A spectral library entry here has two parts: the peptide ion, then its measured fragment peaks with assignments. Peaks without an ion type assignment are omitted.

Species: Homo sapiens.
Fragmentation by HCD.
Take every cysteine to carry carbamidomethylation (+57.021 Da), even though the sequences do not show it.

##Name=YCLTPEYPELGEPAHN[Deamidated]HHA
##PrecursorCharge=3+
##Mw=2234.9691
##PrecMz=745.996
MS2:
1. 136.08, 994 = imm. Y
2. 227.11, 335 = y2
3. 296.11, 239 = a2
4. 324.10, 1000 = b2
5. 357.16, 204 = CLT-H2O internal
6. 364.17, 312 = y3
7. 375.17, 223 = CLT internal
8. 390.17, 530 = PEY internal
9. 437.18, 183 = b3
10. 479.20, 144 = y4
11. 616.26, 223 = y5
12. 655.30, 250 = y12 2+
13. 784.35, 591 = y7
14. 970.41, 272 = y9
15. 1083.49, 254 = y10
16. 1309.59, 840 = y12
Estimated probability: 99%